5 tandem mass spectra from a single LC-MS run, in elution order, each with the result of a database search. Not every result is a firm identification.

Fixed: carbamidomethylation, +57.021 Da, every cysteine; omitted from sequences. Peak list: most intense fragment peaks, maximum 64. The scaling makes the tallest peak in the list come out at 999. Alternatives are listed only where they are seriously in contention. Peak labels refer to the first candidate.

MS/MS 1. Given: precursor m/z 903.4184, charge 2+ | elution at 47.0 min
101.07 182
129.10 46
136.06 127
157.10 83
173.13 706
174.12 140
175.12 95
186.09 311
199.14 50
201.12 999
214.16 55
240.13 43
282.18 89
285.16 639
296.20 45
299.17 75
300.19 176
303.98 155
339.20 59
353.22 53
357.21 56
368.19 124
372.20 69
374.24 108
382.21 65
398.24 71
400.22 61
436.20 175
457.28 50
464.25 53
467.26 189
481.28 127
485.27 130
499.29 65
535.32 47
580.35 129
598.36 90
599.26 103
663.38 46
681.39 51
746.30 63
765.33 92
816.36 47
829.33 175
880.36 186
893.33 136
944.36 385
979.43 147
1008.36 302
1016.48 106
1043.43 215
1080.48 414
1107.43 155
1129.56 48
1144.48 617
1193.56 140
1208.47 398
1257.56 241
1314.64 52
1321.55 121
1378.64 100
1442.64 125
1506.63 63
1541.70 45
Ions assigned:
| m/z | ion |
|---|---|
| 101.07 | Q immonium |
| 129.10 | internal VG-CO |
| 157.10 | internal VG |
| 173.13 | a2 |
| 175.12 | y1 |
| 186.09 | internal GQ |
| 199.14 | internal VV |
| 201.12 | b2 |
| 282.18 | b3-H2O |
| 285.16 | internal VGQ |
| 299.17 | internal GQI |
| 300.19 | b3 |
| 339.20 | b4-H2O |
| 357.21 | b4 |
| 372.20 | y4-CH4SO |
| 398.24 | internal VGQI |
| 400.22 | internal GQIT |
| 436.20 | y4 |
| 457.28 | a5 |
| 467.26 | b5-H2O |
| 485.27 | b5 |
| 580.35 | b6-H2O |
| 598.36 | b6 |
| 599.26 | y5 |
| 681.39 | b7-H2O |
| 829.33 | y7-CH4SO |
| 893.33 | y7 |
| 944.36 | y8-CH4SO |
| 1008.36 | y8 |
| 1043.43 | y9-CH4SO |
| 1107.43 | y9 |
| 1144.48 | y10-CH4SO |
| 1208.47 | y10 |
| 1257.56 | y11-CH4SO |
| 1321.55 | y11 |
| 1442.64 | y13-CH4SO |
| 1506.63 | y13 |
| 1541.70 | y14-CH4SO |
Putative peptide: TVVGQITVDMM(+31.99)YGGM(+15.99)R (0.45); else TVVGQITVDM(+31.99)MYGGM(+15.99)R (0.45)
The fragments leave the site open.

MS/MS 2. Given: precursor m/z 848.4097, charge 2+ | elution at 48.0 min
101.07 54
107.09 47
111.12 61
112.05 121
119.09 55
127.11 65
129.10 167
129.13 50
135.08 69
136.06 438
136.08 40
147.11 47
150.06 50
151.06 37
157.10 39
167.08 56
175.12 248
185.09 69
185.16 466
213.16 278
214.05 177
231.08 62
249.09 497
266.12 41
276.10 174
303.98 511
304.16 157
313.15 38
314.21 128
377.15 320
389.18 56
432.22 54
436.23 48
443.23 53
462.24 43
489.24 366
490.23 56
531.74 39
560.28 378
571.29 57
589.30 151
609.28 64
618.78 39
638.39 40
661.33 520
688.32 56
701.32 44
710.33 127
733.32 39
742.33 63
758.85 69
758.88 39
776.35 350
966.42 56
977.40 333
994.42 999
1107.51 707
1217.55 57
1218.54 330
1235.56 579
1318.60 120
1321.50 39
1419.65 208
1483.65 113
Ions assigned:
| m/z | ion |
|---|---|
| 101.07 | Q immonium |
| 175.12 | y1 |
| 185.16 | a2 |
| 213.16 | b2 |
| 231.08 | internal TM(+15.99)-H2O |
| 249.09 | internal TM(+15.99) |
| 276.10 | internal M(+15.99)Q |
| 304.16 | y2 |
| 314.21 | b3 |
| 377.15 | internal TM(+15.99)Q |
| 389.18 | internal M(+15.99)QI |
| 432.22 | y3 |
| 443.23 | b4-H2O |
| 489.24 | y4 |
| 490.23 | internal TM(+15.99)QI |
| 560.28 | y5 |
| 571.29 | b5-H2O |
| 589.30 | b5 |
| 609.28 | y10-H2O++ |
| 638.39 | b6-CH4SO |
| 661.33 | y6 |
| 710.33 | y12-CH4SO++ |
| 733.32 | y12-H2O++ |
| 742.33 | y12++ |
| 776.35 | y7 |
| 977.40 | y8-NH3 |
| 994.42 | y8 |
| 1107.51 | y9 |
| 1217.55 | y10-H2O |
| 1218.54 | y10-NH3 |
| 1235.56 | y10 |
| 1318.60 | y11-CH4SO |
| 1419.65 | y12-CH4SO |
| 1483.65 | y12 |
Putative peptide: LVTM(+15.99)QIW(+31.99)DTAGQER (0.90)
Modified residues: oxidation on M4 and dioxidation on W7 | Molecular formula: C71H114N20O26S | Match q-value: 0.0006 | Protein: Ras-related protein Rab-7a (Rab7a, P51150) | Organism: Mus musculus

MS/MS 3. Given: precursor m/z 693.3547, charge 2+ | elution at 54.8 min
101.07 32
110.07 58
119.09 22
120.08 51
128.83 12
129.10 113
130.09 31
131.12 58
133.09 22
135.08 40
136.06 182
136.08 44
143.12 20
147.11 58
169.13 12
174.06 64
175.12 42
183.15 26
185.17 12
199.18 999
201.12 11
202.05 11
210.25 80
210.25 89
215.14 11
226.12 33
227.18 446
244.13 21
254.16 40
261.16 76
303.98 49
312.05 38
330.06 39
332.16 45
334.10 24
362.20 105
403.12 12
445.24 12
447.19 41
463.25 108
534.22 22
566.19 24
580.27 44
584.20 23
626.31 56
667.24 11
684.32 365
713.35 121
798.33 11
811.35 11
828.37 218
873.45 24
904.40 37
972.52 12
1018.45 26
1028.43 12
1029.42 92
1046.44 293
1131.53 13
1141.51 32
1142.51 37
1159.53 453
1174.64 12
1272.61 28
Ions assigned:
| m/z | ion |
|---|---|
| 129.10 | y1-H2O |
| 130.09 | y1-NH3 |
| 136.08 | Y immonium |
| 147.11 | y1 |
| 199.18 | a2 |
| 227.18 | b2 |
| 244.13 | y2-NH3 |
| 261.16 | y2 |
| 332.16 | internal IW(+31.99) |
| 334.10 | internal W(+31.99)D |
| 362.20 | y3 |
| 445.24 | y4-H2O |
| 447.19 | internal IW(+31.99)D |
| 463.25 | y4 |
| 534.22 | internal IW(+31.99)DS |
| 580.27 | y9++ |
| 584.20 | internal W(+31.99)DSY |
| 626.31 | y5 |
| 713.35 | y6 |
| 811.35 | y7-NH3 |
| 828.37 | y7 |
| 1028.43 | y8-H2O |
| 1029.42 | y8-NH3 |
| 1046.44 | y8 |
| 1141.51 | y9-H2O |
| 1142.51 | y9-NH3 |
| 1159.53 | y9 |
| 1272.61 | y10 |
Putative peptide: LIIW(+31.99)DSYTTNK (0.90)
Modified residues: dioxidation on W4 | Molecular formula: C63H96N14O21 | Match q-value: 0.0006

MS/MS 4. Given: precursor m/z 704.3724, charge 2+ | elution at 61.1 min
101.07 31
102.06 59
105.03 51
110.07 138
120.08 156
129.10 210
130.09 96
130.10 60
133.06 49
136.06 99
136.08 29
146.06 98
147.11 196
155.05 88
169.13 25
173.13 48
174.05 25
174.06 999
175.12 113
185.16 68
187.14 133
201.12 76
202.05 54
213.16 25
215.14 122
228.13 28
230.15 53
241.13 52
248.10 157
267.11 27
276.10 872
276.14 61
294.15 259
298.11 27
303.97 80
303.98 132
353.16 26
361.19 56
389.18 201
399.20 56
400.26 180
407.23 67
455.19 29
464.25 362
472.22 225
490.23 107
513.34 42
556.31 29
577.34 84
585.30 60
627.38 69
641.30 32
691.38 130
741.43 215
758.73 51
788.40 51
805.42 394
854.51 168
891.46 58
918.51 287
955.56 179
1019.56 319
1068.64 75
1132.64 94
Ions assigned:
| m/z | ion |
|---|---|
| 129.10 | y1-H2O |
| 130.09 | y1-NH3 |
| 147.11 | y1 |
| 187.14 | internal LT-CO |
| 215.14 | internal LT |
| 228.13 | internal IN |
| 230.15 | y2-CH4SO |
| 248.10 | a2 |
| 276.10 | b2 |
| 276.14 | y2-H2O |
| 294.15 | y2 |
| 361.19 | a3 |
| 389.18 | b3 |
| 399.20 | internal NNIG |
| 400.26 | y4-CH4SO |
| 407.23 | y3 |
| 464.25 | y4 |
| 472.22 | b4-H2O |
| 490.23 | b4 |
| 513.34 | y5-CH4SO |
| 577.34 | y5 |
| 585.30 | b5-H2O |
| 627.38 | y6-CH4SO |
| 691.38 | y6 |
| 741.43 | y7-CH4SO |
| 788.40 | y7-NH3 |
| 805.42 | y7 |
| 854.51 | y8-CH4SO |
| 918.51 | y8 |
| 955.56 | y9-CH4SO |
| 1019.56 | y9 |
| 1068.64 | y10-CH4SO |
| 1132.64 | y10 |
Putative peptide: GW(+31.99)LTINNIGIM(+15.99)K (0.90)
Modified residues: dioxidation on W2 and oxidation on M11 | Molecular formula: C62H102N16O19S | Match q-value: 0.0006 | Protein: Dynamin-1 (Dnm1, P39053) | Organism: Mus musculus

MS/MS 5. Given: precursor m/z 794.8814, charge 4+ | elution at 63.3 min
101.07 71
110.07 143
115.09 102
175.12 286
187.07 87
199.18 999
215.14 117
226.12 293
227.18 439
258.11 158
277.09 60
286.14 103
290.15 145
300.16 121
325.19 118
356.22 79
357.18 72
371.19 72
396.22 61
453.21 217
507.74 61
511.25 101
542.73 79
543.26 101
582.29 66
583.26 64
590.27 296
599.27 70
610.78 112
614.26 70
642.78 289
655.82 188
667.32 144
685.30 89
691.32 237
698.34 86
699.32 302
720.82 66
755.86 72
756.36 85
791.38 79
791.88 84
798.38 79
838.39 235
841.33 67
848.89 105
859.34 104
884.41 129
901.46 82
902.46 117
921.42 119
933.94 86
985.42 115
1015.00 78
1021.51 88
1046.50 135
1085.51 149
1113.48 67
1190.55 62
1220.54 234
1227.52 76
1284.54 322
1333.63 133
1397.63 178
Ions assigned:
| m/z | ion |
|---|---|
| 101.07 | Q immonium |
| 110.07 | H immonium |
| 175.12 | y1 |
| 187.07 | internal AD |
| 199.18 | a2 |
| 226.12 | internal PQ |
| 227.18 | b2 |
| 258.11 | internal ADA |
| 286.14 | internal VAD |
| 290.15 | y2 |
| 300.16 | internal DAI |
| 325.19 | internal PQV |
| 356.22 | b3 |
| 357.18 | internal VADA |
| 371.19 | internal ADAI |
| 396.22 | internal APQV |
| 453.21 | y3 |
| 507.74 | b8++ |
| 511.25 | internal PQVAD |
| 543.26 | b9++ |
| 582.29 | internal PQVADA |
| 590.27 | y4 |
| 610.78 | y10-CH4SO++ |
| 614.26 | y9++ |
| 642.78 | y10++ |
| 655.82 | b11++ |
| 667.32 | y11-CH4SO++ |
| 691.32 | y5 |
| 699.32 | y11++ |
| 755.86 | y12++ |
| 756.36 | y12++ isotope |
| 791.38 | y13++ |
| 791.88 | y13++ isotope |
| 798.38 | b14++ |
| 838.39 | y6 |
| 848.89 | y14++ |
| 884.41 | y15++ |
| 921.42 | y7-CH4SO |
| 933.94 | y16++ |
| 985.42 | y7 |
| 1046.50 | y18++ |
| 1085.51 | b9 |
| 1113.48 | y8 |
| 1220.54 | y10-CH4SO |
| 1227.52 | y9 |
| 1284.54 | y10 |
| 1333.63 | y11-CH4SO |
| 1397.63 | y11 |
Putative peptide: LLEMNLM(+31.99)HAPQVADAILGNQM(+15.99)FTHYDR (0.45); else LLEM(+31.99)NLMHAPQVADAILGNQM(+15.99)FTHYDR (0.40); else something unlisted (0.15)
The fragments leave the site open.

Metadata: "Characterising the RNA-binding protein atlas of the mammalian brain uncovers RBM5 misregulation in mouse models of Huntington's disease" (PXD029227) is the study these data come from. The biological material was derived from Mus musculus. Conditions of this sample: material: brain hemisphere dissociated cells; genotype: wild type (R6/2 littermate); treatment: not cross-linked; extract: oligo(dT) pull-down of RNA-bound peptides; method: Q Exactive HF, C18 nanoLC, DDA. Digestion was done with trypsin. MS2 fragmentation method: HCD.